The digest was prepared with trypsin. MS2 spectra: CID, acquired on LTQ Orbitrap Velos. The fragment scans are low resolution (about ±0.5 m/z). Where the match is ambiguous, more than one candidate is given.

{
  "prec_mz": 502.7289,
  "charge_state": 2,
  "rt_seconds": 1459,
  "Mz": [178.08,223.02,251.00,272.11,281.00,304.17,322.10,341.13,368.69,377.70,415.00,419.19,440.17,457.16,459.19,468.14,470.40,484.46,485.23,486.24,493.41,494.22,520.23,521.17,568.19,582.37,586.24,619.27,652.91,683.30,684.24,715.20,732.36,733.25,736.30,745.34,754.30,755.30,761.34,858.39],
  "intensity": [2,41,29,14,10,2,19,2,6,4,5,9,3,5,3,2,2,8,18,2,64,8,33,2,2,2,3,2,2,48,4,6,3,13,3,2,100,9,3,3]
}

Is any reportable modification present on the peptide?
Yes - oxidation on M6.

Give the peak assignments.
272.11 y2 +PR | 419.19 y3 +M[+15.9949] | 520.23 y4 +T | 683.30 y5 +Y | 754.30 y6 +A | 377.70 y6++ | 459.19 y7++ +Y | 251.00 b2 +SY | 322.10 b3 +A | 485.23 b4 +Y | 586.24 b5 +T | 733.25 b6 +M[+15.9949] | 736.30 y6-H2O | 304.17 b3-H2O | 568.19 b5-H2O | 715.20 b6-H2O | 223.02 a2 | 457.16 a4 | 493.41 parent-H2O++ | 486.24 b4 isotope | 521.17 y4 isotope | 684.24 y5 isotope | 755.30 y6 isotope

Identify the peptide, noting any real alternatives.
SYAYTM[+15.9949]PR
Confidence: confident

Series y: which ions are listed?
y2, y3, y4, y5, y6 and y7.

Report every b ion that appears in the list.
b2, b3, b4, b5 and b6.

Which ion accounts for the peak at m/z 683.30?
m/z 683.30 is identified as y5, representing the last 5 residues (YTMPR), charge 1+.